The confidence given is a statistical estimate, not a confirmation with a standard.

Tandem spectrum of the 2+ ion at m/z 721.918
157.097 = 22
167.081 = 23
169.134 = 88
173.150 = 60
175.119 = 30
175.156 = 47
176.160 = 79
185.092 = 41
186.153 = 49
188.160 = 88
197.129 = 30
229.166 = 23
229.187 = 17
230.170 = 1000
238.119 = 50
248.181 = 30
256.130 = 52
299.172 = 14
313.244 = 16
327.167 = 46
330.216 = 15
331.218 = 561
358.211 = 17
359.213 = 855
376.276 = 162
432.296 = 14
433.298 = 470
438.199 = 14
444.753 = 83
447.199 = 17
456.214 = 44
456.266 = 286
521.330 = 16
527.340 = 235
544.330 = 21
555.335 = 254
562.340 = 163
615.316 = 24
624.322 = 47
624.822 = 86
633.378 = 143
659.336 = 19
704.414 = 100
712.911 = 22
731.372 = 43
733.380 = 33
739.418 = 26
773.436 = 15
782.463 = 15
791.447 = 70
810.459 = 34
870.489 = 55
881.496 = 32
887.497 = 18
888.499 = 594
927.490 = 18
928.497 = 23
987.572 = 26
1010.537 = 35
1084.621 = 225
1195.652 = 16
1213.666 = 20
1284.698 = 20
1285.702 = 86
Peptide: (tmt)-EPVPSAAEGK(tmt)
P(correct): 0.99
Formula: C58[13C]8H109N13[15N]2O20; Calculated monoisotopic mass: 1441.8182 Da; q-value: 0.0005; Source protein: Caveolae-associated protein 2 (Cavin2, Q63918); Location: 174-183; Measured neutral mass: 1441.821 Da; Order taken from the database: none
Assignments:
376.276 → y1
433.298 → y2
562.340 → y3
633.378 → y4
704.414 → y5
791.447 → y6
888.499 → y7
444.753 → y7^2
987.572 → y8
1084.621 → y9
359.213 → b1
456.266 → b2
555.335 → b3
739.418 → b5
810.459 → b6
881.496 → b7
1010.537 → b8
544.330 → y3-H2O
773.436 → y6-H2O
870.489 → y7-H2O
331.218 → a1
527.340 → a3
782.463 → a6
712.911 → p-H2O^2
157.097 → int PS-CO
167.081 → int PS-H2O
169.134 → int PV-CO
185.092 → int PS
197.129 → int PV
238.119 → int PSA-H2O
256.130 → int PSA
327.167 → int PSAA
230.170 → tag ion

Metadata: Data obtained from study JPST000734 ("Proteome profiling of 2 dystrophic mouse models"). Organism of origin: Mus musculus. Experimental condition: strain: C57BL/6 background; material: tibialis anterior muscle; health: mixed: healthy and Duchenne muscular dystrophy models; multiplexed genotypes: wild type, mdx, mdx52 (3 mice each); fraction: IEF fraction 47. Protein digestion was performed with trypsin. Instrument: Q Exactive (fragmentation by HCD).